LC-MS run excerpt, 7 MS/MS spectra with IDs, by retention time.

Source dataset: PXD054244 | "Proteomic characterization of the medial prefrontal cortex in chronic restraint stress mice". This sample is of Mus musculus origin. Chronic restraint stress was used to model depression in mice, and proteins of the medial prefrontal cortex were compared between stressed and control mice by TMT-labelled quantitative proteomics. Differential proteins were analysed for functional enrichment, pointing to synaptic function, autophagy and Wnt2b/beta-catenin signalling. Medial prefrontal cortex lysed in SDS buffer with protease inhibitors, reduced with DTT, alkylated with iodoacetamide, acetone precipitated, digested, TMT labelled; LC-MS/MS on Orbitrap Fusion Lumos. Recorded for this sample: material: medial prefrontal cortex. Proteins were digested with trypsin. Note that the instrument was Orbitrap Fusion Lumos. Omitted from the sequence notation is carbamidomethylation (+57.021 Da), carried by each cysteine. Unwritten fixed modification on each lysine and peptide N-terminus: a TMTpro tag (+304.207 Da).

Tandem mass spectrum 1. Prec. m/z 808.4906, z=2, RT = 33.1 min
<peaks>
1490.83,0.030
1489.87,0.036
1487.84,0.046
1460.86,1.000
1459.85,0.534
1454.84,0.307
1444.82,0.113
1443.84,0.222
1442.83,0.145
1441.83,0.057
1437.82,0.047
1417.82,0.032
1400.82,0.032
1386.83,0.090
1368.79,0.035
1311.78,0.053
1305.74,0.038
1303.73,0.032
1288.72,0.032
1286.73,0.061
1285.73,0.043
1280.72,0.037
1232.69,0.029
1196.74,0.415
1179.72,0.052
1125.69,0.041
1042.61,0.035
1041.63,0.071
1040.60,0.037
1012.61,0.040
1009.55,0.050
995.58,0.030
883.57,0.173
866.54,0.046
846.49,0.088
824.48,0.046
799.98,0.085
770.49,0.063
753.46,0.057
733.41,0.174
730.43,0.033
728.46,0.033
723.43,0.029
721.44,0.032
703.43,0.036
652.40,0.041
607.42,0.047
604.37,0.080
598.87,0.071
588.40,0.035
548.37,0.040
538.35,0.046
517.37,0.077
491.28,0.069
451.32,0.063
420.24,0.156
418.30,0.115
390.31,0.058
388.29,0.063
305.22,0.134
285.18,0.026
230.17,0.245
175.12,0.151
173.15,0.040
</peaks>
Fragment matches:
- 175.12: y1
- 305.22: tag ion
- 420.24: b1
- 491.28: b2
- 598.87: y7++
- 604.37: b3
- 607.42: y2
- 721.44: b7++
- 733.41: b4
- 753.46: y3-NH3
- 770.49: y3
- 799.98: parent-NH3++
- 846.49: b5
- 866.54: y4-NH3
- 883.57: y4
- 995.58: y5-NH3
- 1009.55: b6
- 1012.61: y5
- 1125.69: y6
- 1196.74: y7
Proposed sequence: DALEIYKR
ID confidence: very high, 99%
Cleavages seen: 7 of 7
Protein: Clathrin coat assembly protein AP180 (Snap91, Q61548)
Location: 232-239
Probable second peptide in the scan: IVADKDYSVTANSK (3+), giving y1 451.32, b2 517.37, y2 538.35, b3 588.40, y3 652.40, b4 703.43, y4 723.43, y5 824.48

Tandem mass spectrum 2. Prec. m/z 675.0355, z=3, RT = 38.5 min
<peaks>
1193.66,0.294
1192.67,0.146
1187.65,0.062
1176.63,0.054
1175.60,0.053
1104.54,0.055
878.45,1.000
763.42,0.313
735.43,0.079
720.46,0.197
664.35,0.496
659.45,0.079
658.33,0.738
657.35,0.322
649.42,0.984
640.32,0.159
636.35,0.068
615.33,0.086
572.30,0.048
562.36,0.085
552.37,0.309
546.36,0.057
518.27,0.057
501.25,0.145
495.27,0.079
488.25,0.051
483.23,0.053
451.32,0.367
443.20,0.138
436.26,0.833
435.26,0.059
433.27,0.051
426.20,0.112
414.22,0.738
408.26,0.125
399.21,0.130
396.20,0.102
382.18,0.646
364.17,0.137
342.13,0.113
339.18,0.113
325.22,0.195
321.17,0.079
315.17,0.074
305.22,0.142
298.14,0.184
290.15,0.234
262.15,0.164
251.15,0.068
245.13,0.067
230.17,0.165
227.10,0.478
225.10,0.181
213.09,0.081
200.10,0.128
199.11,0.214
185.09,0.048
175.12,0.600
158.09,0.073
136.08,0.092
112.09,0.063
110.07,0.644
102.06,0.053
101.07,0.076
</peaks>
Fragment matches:
- 101.07: immonium Q
- 102.06: immonium E
- 298.14: int PEA
- 305.22: tag ion
- 325.22: y3++
- 342.13: int DPE
- 408.26: a1
- 426.20: int PEAQ
- 436.26: b1
- 443.20: int PMVD
- 451.32: y1
- 552.37: y2
- 636.35: a3
- 649.42: y3
- 664.35: b3
- 720.46: y4
- 735.43: a4
- 763.42: b4
- 878.45: b5
- 1104.54: b7
Proposed sequence: MPMVDPEAQAPTK
ID confidence: very high, 99%
Cleavages seen: 9 of 12
Protein: Muscarinic acetylcholine receptor M1 (Chrm1, P12657)
Location: 304-316

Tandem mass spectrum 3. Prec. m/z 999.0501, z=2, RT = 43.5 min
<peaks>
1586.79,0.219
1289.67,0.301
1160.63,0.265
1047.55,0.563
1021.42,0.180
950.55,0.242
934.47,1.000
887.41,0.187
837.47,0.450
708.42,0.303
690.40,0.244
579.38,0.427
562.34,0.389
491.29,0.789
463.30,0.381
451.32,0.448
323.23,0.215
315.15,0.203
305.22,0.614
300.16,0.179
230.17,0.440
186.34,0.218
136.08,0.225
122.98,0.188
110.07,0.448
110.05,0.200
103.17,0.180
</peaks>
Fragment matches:
- 305.22: tag ion
- 451.32: y1
- 463.30: a1
- 491.29: b1
- 562.34: b2
- 579.38: y2
- 690.40: b3
- 708.42: y3
- 837.47: y4
- 934.47: b5
- 950.55: y5
- 1047.55: b6
- 1160.63: b7
- 1289.67: b8
Proposed sequence: WAQEDLLEEQK
ID confidence: very high, 99%
Cleavages seen: 9 of 10
Protein: Transcriptional adapter 3 (Tada3, Q8R0L9)
Location: 200-210

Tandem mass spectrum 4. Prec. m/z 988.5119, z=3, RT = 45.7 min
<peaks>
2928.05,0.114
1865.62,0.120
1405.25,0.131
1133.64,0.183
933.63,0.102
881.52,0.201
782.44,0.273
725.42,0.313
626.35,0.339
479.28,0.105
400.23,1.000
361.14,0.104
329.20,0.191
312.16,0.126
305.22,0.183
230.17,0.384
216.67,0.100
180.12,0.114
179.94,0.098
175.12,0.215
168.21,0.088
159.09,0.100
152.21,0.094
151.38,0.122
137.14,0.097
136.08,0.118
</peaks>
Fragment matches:
- 159.09: immonium W
- 175.12: y1
- 305.22: tag ion
- 312.16: y3-NH3
- 329.20: y3
- 400.23: y4
- 479.28: b2
- 626.35: b3
- 725.42: b4
- 782.44: b5
- 881.52: b6
- 1133.64: y8
Proposed sequence: SSFVGVSGEEVWFDEKGDAPGR
ID confidence: high, 90%
Cleavages seen: 9 of 21
Protein: Metabotropic glutamate receptor 1 (Grm1, P97772)
Location: 457-478

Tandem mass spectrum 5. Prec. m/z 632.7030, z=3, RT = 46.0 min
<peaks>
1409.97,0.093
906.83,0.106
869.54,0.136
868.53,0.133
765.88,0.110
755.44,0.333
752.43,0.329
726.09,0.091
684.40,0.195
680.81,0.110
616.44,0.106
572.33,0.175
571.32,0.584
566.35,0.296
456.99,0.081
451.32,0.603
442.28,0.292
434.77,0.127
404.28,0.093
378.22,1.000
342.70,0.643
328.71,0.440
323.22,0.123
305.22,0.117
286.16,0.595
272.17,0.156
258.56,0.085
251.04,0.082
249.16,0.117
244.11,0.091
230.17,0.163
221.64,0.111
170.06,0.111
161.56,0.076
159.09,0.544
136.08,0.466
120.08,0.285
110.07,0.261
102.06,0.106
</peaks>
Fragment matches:
- 102.06: immonium E
- 110.07: immonium H
- 136.08: immonium Y
- 159.09: immonium W
- 221.64: b1++
- 286.16: b2++
- 305.22: tag ion
- 342.70: b3++
- 378.22: b4++
- 434.77: b5++
- 442.28: b1
- 451.32: y1
- 566.35: y2
- 571.32: b2
- 684.40: b3
- 752.43: y3
- 755.44: b4
- 868.53: b5
Proposed sequence: HEIALYIWDK
ID confidence: very high, 99%
Cleavages seen: 8 of 9
Protein: Beta-1,3-glucosyltransferase (B3glct, Q8BHT6)
Location: 210-219

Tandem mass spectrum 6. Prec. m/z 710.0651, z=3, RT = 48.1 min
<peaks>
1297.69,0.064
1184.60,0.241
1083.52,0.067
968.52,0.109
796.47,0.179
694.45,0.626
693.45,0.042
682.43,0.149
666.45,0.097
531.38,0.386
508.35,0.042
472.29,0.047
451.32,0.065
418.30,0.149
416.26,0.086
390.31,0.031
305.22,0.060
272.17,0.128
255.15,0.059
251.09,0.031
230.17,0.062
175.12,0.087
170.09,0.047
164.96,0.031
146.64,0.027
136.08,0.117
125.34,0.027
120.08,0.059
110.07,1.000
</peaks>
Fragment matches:
- 110.07: immonium H
- 136.08: immonium Y
- 175.12: y1
- 255.15: y2-NH3
- 272.17: y2
- 305.22: tag ion
- 390.31: a1
- 416.26: b4++
- 418.30: b1
- 472.29: y4
- 531.38: b2
- 666.45: a3
- 682.43: y6
- 694.45: b3
- 796.47: y7
- 968.52: y9
- 1184.60: y11
- 1297.69: y12
Proposed sequence: LLYHITDGDNPLLSPR
ID confidence: very high, 99%
Cleavages seen: 11 of 15

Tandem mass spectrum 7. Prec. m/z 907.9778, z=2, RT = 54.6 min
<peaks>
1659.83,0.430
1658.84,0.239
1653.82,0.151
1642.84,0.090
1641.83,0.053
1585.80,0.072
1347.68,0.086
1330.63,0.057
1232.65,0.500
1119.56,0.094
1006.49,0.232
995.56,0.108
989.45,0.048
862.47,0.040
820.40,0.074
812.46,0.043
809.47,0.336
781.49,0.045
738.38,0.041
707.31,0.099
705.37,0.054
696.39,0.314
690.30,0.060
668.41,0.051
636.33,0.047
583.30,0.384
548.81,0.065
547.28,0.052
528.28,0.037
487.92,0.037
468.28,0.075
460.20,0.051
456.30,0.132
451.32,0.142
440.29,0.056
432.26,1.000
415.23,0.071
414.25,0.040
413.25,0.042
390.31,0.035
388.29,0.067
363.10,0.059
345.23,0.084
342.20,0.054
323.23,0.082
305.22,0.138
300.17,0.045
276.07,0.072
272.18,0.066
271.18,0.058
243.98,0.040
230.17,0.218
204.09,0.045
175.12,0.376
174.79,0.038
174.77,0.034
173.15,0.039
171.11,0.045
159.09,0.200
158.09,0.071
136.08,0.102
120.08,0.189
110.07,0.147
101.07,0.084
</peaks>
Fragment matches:
- 136.08: immonium Y
- 158.09: y1-NH3
- 159.09: immonium W
- 171.11: int GI
- 175.12: y1
- 271.18: y2-NH3
- 272.18: int IW-CO
- 300.17: int IW
- 305.22: tag ion
- 342.20: int DLI
- 345.23: y3
- 363.10: int CDS
- 413.25: int LIW
- 414.25: y4-H2O
- 415.23: y4-NH3
- 432.26: y4
- 440.29: a1
- 460.20: int WIC
- 468.28: b1
- 547.28: y5
- 583.30: b2
- 668.41: a3
- 690.30: y6-NH3
- 696.39: b3
- 707.31: y6
- 809.47: b4
- 820.40: y7
- 989.45: y8-NH3
- 995.56: b5
- 1006.49: y8
- 1119.56: y9
- 1232.65: y10
- 1330.63: y11-NH3
- 1347.68: y11
Proposed sequence: YDLIWICDSGIR
ID confidence: very high, 99%
Cleavages seen: 10 of 11
Protein: Ceramide glucosyltransferase (Ugcg, O88693)
Location: 137-148